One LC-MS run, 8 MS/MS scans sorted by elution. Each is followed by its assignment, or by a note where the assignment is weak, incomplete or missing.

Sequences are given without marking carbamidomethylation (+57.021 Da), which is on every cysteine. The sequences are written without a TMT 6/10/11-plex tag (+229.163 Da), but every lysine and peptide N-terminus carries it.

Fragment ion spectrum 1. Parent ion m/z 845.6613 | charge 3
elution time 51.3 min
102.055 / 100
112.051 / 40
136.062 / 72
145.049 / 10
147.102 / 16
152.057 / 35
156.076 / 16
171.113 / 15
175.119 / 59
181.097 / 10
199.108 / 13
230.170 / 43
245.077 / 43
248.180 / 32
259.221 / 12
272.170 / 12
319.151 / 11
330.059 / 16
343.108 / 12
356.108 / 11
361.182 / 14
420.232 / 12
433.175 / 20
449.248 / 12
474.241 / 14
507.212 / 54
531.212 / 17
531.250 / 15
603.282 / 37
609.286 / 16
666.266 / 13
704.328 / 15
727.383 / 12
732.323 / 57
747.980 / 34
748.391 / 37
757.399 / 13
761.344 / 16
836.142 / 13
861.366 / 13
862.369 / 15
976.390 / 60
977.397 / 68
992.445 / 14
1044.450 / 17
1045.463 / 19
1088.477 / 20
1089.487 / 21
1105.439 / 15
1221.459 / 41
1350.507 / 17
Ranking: {"EDEEEDEDEPTETETS[Phospho]GER": "uncertain", "EDEEEDEDEPTETET[Phospho]SGER": "uncertain"}
These differ only in where the modification sits.
Labelled peaks (best match):
* 102.06 = imm. E
* 175.12 = y1
* 181.10 = y3²⁺
* 230.17 = whole tag
* 361.18 = y3
* 474.24 = b2
* 531.25 = y5-H3PO4
* 603.28 = b3
* 704.33 = a4
* 732.32 = b4
* 761.34 = y7-H3PO4
* 861.37 = b5
* 976.39 = b6
* 977.40 = b6 13C
* 1088.48 = y10-H3PO4
* 1089.49 = y10-H3PO4 13C
* 1105.44 = b7

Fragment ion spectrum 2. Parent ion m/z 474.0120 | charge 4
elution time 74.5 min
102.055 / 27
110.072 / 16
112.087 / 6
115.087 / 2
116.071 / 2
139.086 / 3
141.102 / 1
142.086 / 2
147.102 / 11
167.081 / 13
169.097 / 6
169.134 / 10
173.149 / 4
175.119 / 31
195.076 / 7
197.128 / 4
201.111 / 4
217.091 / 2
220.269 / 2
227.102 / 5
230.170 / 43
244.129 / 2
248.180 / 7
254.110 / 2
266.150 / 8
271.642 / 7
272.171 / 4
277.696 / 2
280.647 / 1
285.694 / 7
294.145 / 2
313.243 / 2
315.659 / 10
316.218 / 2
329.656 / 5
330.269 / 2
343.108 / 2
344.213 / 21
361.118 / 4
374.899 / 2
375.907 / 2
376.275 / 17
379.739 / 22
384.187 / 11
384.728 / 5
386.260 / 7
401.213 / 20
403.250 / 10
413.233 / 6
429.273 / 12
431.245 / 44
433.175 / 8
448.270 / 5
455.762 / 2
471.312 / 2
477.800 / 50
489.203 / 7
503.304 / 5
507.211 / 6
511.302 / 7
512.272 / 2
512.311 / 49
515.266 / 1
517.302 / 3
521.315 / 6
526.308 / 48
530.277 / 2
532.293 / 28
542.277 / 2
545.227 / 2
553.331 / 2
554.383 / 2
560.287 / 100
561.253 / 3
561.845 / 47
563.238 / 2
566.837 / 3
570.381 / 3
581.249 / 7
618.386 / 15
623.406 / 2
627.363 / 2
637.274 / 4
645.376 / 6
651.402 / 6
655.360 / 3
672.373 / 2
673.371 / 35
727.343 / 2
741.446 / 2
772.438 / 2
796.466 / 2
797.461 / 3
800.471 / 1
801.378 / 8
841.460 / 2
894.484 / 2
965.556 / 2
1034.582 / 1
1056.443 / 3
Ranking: {"NSELVS[Phospho]PVKPER": "secure"}
Chemical formula: C74[13C]8H140N19[15N]2O27P; Theoretical neutral mass: 1892.0174 Da; Share of listed intensity explained: 65%
Labelled peaks:
* 102.06 = imm. E
* 112.09 = imm. R-NH3
* 169.13 = internal PV-CO
* 175.12 = y1
* 197.13 = internal PV
* 201.11 = y3²⁺
* 227.10 = internal PE
* 230.17 = whole tag
* 316.22 = a1
* 344.21 = b1
* 379.74 = y4²⁺
* 384.19 = y3-NH3
* 401.21 = y3
* 403.25 = a2
* 413.23 = b2-H2O
* 429.27 = y5²⁺
* 431.25 = b2
* 477.80 = y6²⁺
* 512.31 = y7-H3PO4²⁺
* 532.29 = a3
* 542.28 = b3-H2O
* 554.38 = internal PVK
* 560.29 = b3
* 561.85 = y8-H3PO4²⁺
* 618.39 = y9-H3PO4²⁺
* 645.38 = a4
* 655.36 = b4-H2O
* 673.37 = b4
* 741.45 = y4-NH3
* 772.44 = b5
* 841.46 = b6-H3PO4

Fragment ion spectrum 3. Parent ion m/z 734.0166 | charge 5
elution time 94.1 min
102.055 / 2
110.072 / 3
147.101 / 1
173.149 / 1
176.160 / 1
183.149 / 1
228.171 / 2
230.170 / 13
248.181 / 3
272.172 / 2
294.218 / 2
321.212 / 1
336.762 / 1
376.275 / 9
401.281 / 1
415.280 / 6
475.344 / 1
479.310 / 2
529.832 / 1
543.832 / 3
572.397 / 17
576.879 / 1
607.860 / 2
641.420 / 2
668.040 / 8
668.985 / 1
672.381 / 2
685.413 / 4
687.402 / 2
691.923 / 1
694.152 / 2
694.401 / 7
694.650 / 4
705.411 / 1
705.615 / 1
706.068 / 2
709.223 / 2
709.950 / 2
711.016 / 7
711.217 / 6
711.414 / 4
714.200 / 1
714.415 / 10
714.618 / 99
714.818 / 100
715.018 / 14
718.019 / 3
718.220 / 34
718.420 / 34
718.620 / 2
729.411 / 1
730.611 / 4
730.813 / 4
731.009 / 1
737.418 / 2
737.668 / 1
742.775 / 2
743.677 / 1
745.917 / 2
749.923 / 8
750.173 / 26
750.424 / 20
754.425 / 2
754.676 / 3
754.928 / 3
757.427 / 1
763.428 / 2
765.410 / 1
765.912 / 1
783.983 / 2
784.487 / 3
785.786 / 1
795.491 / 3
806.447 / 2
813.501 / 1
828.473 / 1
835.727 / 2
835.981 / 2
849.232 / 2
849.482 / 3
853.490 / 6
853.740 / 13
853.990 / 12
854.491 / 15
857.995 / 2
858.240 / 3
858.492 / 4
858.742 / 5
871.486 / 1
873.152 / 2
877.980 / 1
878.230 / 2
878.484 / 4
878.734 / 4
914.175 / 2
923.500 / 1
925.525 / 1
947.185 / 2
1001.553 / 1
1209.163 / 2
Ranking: {"KLEQEQEGEKDIATEKPGS[Phospho]PVK": "probable"}
Chemical formula: C144[13C]20H275N33[15N]5O52P; Theoretical neutral mass: 3665.0303 Da; Share of listed intensity explained: 16%
Labelled peaks:
* 102.06 = imm. E
* 230.17 = whole tag
* 294.22 = b1²⁺
* 321.21 = y4-H3PO4²⁺
* 376.28 = y1
* 415.28 = b3²⁺
* 475.34 = y2
* 479.31 = b4²⁺
* 543.83 = b5²⁺
* 572.40 = y3
* 576.88 = y7-H3PO4²⁺
* 607.86 = b6²⁺
* 641.42 = y4-H3PO4
* 668.04 = b11³⁺
* 672.38 = b7²⁺
* 691.92 = y9-H3PO4²⁺
* 714.42 = p-H3PO4⁵⁺
* 729.41 = b13³⁺
* 730.61 = p-NH3⁵⁺
* 730.81 = p-NH3⁵⁺ 13C
* 731.01 = p-NH3⁵⁺ 13C2
* 765.41 = b9²⁺
* 765.91 = b9²⁺ 13C
* 783.98 = y11-H3PO4²⁺
* 784.49 = y11-H3PO4²⁺ 13C
* 795.49 = y6-H3PO4
* 1001.55 = b11²⁺

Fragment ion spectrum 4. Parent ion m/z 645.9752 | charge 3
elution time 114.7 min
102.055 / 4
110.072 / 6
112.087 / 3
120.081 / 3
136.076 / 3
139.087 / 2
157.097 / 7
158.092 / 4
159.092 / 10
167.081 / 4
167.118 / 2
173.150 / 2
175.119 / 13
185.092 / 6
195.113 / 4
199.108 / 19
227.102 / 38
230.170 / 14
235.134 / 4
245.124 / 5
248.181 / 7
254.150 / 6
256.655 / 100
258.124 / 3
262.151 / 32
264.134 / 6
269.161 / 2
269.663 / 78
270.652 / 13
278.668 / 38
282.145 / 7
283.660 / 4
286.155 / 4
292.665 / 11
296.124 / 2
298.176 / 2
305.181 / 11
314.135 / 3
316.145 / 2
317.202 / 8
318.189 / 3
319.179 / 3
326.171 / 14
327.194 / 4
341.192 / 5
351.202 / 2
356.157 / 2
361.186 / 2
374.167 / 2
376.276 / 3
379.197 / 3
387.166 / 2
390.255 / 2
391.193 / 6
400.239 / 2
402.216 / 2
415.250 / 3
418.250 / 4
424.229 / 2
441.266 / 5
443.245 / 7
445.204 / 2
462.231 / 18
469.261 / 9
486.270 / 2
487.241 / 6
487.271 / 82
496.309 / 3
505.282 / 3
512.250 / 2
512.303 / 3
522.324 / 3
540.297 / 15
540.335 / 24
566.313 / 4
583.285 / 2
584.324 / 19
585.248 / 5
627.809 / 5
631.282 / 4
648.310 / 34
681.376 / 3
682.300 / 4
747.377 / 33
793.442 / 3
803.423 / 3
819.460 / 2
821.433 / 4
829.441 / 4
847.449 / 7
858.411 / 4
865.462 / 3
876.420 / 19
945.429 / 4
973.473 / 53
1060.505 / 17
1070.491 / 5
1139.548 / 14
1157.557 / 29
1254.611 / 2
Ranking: {"STS[Phospho]PPPSPEVWAESR": "secure"}
Chemical formula: C79[13C]4H128N20[15N]O30P; Theoretical neutral mass: 1934.8978 Da; Share of listed intensity explained: 54%
Labelled peaks:
* 102.06 = imm. E
* 112.09 = imm. R-NH3
* 157.10 = internal PS-CO
* 158.09 = y1-NH3
* 159.09 = imm. W
* 167.08 = internal PS-H2O
* 167.12 = internal PP-CO
* 175.12 = y1
* 185.09 = internal PS
* 195.11 = internal PP
* 199.11 = internal PE-CO
* 227.10 = internal PE
* 230.17 = whole tag
* 245.12 = y2-NH3
* 258.12 = internal WA
* 262.15 = y2
* 264.13 = internal PPS-H2O
* 282.15 = internal PPS
* 286.16 = internal VW
* 296.12 = internal SPE-H2O
* 314.14 = internal SPE
* 316.15 = y5-NH3²⁺
* 317.20 = b1
* 326.17 = internal PEV
* 374.17 = y3-NH3
* 379.20 = internal PPPS
* 387.17 = internal WAE
* 390.26 = a2
* 391.19 = y3
* 400.24 = b2-H2O
* 418.25 = b2
* 445.20 = y4-NH3
* 462.23 = y4
* 487.24 = y8²⁺
* 487.27 = b3-H3PO4
* 512.25 = internal PEVW
* 583.29 = internal PEVWA
* 584.32 = b4-H3PO4
* 585.25 = b3
* 627.81 = y11²⁺
* 631.28 = y5-NH3
* 648.31 = y5
* 681.38 = b5-H3PO4
* 682.30 = b4
* 747.38 = y6
* 865.46 = b7-H3PO4
* 945.43 = b7-H2O
* 973.47 = y8
* 1139.55 = y10-H2O
* 1157.56 = y10
* 1254.61 = y11

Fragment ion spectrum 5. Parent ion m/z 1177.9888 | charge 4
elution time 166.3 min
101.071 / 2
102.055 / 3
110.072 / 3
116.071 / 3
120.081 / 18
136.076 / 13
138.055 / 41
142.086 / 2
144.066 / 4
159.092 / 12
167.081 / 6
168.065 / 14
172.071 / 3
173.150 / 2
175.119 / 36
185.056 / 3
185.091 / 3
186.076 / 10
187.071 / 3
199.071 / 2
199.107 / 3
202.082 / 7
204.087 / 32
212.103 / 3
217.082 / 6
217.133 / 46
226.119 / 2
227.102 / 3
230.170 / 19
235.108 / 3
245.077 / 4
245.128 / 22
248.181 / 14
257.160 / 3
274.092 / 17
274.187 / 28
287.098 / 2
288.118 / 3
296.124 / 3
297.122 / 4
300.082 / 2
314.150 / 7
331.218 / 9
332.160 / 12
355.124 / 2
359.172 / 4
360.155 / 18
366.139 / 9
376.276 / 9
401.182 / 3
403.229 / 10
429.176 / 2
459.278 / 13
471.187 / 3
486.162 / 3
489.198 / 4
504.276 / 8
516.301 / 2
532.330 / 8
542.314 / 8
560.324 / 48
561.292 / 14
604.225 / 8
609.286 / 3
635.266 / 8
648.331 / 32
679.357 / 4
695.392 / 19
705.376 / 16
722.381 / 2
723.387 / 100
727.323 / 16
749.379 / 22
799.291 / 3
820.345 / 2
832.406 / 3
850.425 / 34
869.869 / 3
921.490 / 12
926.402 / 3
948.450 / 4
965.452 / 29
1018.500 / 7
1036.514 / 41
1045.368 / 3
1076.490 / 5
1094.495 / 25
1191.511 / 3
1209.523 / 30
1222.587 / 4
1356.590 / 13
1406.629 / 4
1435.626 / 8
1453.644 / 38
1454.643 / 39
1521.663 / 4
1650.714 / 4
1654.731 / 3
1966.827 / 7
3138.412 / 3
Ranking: {"TQTYPTDWS[Phospho]DDESNNPFSSTDANGDSNPFDEDTTSGTEVR": "favoured", "TQTYPTDWSDDES[Phospho]NNPFSSTDANGDSNPFDEDTTSGTEVR": "outside chance"}
These differ only in where the modification sits.
Labelled peaks (best match):
* 101.07 = imm. Q
* 102.06 = imm. E
* 120.08 = imm. F
* 136.08 = imm. Y
* 159.09 = imm. W
* 172.07 = internal NG
* 175.12 = y1
* 187.07 = internal DA
* 199.07 = internal TD-H2O
* 199.11 = internal PT
* 202.08 = internal SN
* 212.10 = internal NP
* 217.08 = internal TD
* 217.13 = internal PF-CO
* 230.17 = whole tag
* 235.11 = internal FS
* 245.08 = internal DE
* 245.13 = internal PF
* 257.16 = y2-NH3
* 274.19 = y2
* 287.10 = internal NGD
* 288.12 = internal TDA
* 314.15 = internal PFS-H2O
* 331.22 = b1
* 332.16 = internal PFS
* 359.17 = internal NPF
* 360.16 = internal PFD
* 403.23 = y3
* 459.28 = b2
* 489.20 = internal PFDE
* 504.28 = y4
* 532.33 = a3
* 542.31 = b3-H2O
* 560.32 = b3
* 604.23 = internal PFDED
* 635.27 = internal PFSSTD
* 648.33 = y6
* 695.39 = a4
* 705.38 = b4-H2O
* 723.39 = b4
* 727.32 = y13²⁺
* 749.38 = y7
* 850.43 = y8
* 921.49 = b6
* 965.45 = y9
* 1018.50 = b7-H2O
* 1036.51 = b7
* 1076.49 = y10-H2O
* 1094.50 = y10
* 1191.51 = y11-H2O
* 1209.52 = y11
* 1222.59 = b8
* 1356.59 = y12
* 1406.63 = b10-H3PO4
* 1435.63 = y13-H2O
* 1453.64 = y13
* 1454.64 = y13 13C
* 1521.66 = b11-H3PO4
* 1650.71 = b12-H3PO4
* 1654.73 = y15

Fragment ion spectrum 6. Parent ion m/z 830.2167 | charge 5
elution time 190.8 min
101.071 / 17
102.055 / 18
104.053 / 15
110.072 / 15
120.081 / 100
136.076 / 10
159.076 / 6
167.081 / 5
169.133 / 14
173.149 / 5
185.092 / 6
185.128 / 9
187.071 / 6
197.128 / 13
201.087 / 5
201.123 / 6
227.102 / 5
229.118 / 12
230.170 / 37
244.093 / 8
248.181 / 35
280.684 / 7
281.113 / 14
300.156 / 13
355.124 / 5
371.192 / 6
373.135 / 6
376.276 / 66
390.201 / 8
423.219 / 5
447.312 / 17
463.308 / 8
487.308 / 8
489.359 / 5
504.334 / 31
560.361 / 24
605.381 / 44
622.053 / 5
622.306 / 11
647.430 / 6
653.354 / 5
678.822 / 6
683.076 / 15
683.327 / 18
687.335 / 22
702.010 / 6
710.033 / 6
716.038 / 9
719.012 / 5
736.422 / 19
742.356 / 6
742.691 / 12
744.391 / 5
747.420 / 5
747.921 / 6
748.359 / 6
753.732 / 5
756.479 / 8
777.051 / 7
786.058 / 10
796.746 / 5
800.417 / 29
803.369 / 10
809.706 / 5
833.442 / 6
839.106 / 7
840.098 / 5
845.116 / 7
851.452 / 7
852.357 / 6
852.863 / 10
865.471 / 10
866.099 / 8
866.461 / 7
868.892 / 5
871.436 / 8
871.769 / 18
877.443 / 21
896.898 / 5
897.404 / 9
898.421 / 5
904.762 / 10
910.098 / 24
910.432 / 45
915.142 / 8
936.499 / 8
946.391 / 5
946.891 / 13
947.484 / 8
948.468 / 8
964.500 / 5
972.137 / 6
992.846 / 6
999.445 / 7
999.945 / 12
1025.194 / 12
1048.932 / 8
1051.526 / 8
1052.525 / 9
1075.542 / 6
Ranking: {"KKSEPS[Phospho]S[Phospho]PDHGSSAIEQDLAALDAEMTQK": "uncertain", "KKS[Phospho]EPSS[Phospho]PDHGSSAIEQDLAALDAEMTQK": "outside chance", "KKS[Phospho]EPS[Phospho]SPDHGSSAIEQDLAALDAEMTQK": "outside chance"}
These differ only in where the modification sits.
Labelled peaks (best match):
* 101.07 = imm. Q
* 102.06 = imm. E
* 104.05 = imm. M
* 110.07 = imm. H
* 230.17 = whole tag
* 300.16 = internal DLA
* 355.12 = internal EQD-H2O
* 371.19 = internal IEQ
* 373.14 = internal EQD
* 376.28 = y1
* 487.31 = y2-NH3
* 504.33 = y2
* 605.38 = y3
* 736.42 = y4
* 747.42 = b7-H3PO4²⁺
* 747.92 = b7-H3PO4²⁺ 13C
* 748.36 = b14³⁺
* 786.06 = b15³⁺
* 865.47 = y5
* 871.77 = b17³⁺
* 910.10 = b18³⁺
* 910.43 = b18³⁺ 13C
* 936.50 = y6
* 1051.53 = y7
* 1052.53 = y7 13C
* 1075.54 = y18²⁺

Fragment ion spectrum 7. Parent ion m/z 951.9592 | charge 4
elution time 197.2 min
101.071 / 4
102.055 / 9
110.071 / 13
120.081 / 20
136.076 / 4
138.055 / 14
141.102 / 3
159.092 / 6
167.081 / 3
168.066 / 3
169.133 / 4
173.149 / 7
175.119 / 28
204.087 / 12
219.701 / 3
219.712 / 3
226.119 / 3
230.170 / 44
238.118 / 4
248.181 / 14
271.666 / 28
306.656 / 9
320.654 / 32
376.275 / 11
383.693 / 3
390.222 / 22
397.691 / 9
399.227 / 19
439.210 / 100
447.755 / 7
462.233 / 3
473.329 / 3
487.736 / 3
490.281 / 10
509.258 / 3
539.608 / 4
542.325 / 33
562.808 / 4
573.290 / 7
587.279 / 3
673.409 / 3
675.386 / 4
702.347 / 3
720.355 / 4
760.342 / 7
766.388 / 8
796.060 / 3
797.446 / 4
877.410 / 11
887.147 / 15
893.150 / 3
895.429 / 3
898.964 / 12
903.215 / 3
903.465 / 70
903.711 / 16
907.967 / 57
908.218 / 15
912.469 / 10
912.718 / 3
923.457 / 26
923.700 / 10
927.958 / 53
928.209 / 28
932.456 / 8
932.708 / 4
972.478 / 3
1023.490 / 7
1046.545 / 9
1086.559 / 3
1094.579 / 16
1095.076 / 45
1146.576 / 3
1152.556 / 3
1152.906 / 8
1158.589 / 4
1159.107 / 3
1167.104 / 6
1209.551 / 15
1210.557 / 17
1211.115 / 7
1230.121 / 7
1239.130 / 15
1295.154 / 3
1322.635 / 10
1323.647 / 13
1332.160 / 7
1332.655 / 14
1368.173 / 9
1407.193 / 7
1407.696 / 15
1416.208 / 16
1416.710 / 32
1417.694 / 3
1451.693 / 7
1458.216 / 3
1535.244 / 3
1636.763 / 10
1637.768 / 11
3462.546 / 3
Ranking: {"SRS[Phospho]PGT[Phospho]PAGEGSGSPPKWQIGEQEFEALMR": "outside chance", "SRS[Phospho]PGTPAGEGSGS[Phospho]PPKWQIGEQEFEALMR": "outside chance", "S[Phospho]RSPGT[Phospho]PAGEGSGSPPKWQIGEQEFEALMR": "outside chance", "S[Phospho]RSPGTPAGEGSGS[Phospho]PPKWQIGEQEFEALMR": "outside chance"}
These differ only in where the modification sits.
Labelled peaks (best match):
* 101.07 = imm. Q
* 102.06 = imm. E
* 120.08 = imm. F
* 159.09 = imm. W
* 175.12 = y1
* 226.12 = internal PAG
* 230.17 = whole tag
* 271.67 = b3-H3PO4²⁺
* 320.65 = b3²⁺
* 383.69 = y6²⁺
* 397.69 = b5²⁺
* 439.21 = b6-H3PO4²⁺
* 487.74 = b7-H3PO4²⁺
* 490.28 = y4
* 542.33 = b3-H3PO4
* 760.34 = b14-H3PO4²⁺
* 766.39 = y6
* 877.41 = b6-H3PO4
* 895.43 = y7
* 1023.49 = y8
* 1094.58 = y16²⁺
* 1209.55 = y10
* 1210.56 = y10 13C
* 1230.12 = y20-NH3²⁺
* 1322.64 = y11
* 1323.65 = y11 13C
* 1407.19 = y24-NH3²⁺
* 1407.70 = y24-NH3²⁺ 13C
* 1636.76 = y13
* 1637.77 = y13 13C

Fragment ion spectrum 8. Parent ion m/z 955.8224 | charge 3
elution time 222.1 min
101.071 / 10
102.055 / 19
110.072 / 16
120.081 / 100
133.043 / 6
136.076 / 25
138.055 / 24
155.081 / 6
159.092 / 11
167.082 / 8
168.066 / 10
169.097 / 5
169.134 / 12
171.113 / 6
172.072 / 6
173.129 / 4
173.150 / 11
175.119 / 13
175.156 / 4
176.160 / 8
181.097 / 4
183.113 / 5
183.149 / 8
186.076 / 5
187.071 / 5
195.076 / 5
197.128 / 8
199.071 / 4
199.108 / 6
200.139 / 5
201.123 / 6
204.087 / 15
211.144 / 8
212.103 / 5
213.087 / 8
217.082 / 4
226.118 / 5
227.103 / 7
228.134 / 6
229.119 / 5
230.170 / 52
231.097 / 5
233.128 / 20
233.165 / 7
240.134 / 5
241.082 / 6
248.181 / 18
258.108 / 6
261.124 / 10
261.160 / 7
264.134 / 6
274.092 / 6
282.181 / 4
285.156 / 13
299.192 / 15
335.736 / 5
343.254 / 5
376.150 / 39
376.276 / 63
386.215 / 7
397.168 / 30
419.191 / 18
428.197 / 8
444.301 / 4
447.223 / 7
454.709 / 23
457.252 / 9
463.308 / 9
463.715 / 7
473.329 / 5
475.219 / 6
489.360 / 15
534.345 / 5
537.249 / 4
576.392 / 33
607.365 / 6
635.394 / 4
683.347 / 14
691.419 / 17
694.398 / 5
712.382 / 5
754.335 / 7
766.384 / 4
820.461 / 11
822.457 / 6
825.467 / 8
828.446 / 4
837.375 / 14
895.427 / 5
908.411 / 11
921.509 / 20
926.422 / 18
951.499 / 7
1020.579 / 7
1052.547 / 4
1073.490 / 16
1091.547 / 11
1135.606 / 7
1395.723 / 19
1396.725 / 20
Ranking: {"S[Phospho]PPYTAFLGNLPYDVTEDSIK": "probable", "SPPY[Phospho]TAFLGNLPYDVTEDSIK": "outside chance"}
These differ only in where the modification sits.
Chemical formula: C123[13C]8H200N25[15N]2O42P; Theoretical neutral mass: 2864.4291 Da; Share of listed intensity explained: 49%
Labelled peaks (best match):
* 102.06 = imm. E
* 120.08 = imm. F
* 136.08 = imm. Y
* 230.17 = whole tag
* 285.16 = internal LGN
* 376.15 = internal PYD
* 376.28 = y1
* 397.17 = b1
* 475.22 = internal PYDV
* 489.36 = y2
* 576.39 = y3
* 691.42 = y4
* 754.34 = b4
* 820.46 = y5
* 828.45 = b6-H3PO4
* 837.38 = b5-H2O
* 908.41 = b6-H2O
* 921.51 = y6
* 926.42 = b6
* 1020.58 = y7
* 1073.49 = b7
* 1135.61 = y8
* 1395.72 = y10
* 1396.73 = y10 13C

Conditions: Sample organism: Mus musculus. The proteins underwent trypsin digestion. Acquired with HCD fragmentation.